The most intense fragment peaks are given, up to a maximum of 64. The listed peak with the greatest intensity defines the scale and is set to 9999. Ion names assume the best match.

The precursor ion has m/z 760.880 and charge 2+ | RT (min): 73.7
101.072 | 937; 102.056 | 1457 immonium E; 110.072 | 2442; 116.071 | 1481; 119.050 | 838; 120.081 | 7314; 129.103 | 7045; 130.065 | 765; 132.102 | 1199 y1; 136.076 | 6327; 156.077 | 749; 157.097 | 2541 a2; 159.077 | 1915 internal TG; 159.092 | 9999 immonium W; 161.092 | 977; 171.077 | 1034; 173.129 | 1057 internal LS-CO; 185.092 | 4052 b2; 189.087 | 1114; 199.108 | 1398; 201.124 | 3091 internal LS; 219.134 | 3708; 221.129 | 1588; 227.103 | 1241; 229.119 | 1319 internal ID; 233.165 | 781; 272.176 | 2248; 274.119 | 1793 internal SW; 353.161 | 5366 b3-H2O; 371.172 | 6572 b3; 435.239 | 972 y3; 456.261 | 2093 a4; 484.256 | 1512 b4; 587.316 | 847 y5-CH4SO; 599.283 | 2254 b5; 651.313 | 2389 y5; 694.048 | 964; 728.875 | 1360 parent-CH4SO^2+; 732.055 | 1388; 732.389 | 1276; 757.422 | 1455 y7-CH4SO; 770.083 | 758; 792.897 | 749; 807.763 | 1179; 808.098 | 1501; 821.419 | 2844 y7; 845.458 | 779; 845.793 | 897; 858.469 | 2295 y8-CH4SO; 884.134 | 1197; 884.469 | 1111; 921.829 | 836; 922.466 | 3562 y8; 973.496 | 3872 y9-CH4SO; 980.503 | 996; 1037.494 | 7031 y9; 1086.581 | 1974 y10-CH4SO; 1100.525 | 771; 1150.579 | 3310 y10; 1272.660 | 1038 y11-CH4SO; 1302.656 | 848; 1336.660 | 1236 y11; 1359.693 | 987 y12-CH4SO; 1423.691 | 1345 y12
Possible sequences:
#1 PSWIDTGLSEM[Oxidation]RL [confident, 99%]
PTMs: oxidation on M11
Calculated mass: 1519.7341 Da
Explained intensity: 59%
Bond coverage: 9 of 12
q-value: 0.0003
Protein match: Alpha-crystallin B chain (Cryab, P23927)
Position in protein: 58-70
Residues whose order the peaks leave open: G7-L8, S9-E10, M11-R12

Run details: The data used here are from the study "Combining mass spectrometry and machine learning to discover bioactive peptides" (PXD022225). Origin (species): Mus musculus. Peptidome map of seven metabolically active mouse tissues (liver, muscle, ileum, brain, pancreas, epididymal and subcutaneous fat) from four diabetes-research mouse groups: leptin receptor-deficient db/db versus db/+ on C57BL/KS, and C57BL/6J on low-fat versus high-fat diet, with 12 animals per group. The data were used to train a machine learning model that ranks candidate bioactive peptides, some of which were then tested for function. No protease was used to prepare these peptides. Fragmentation mode: HCD.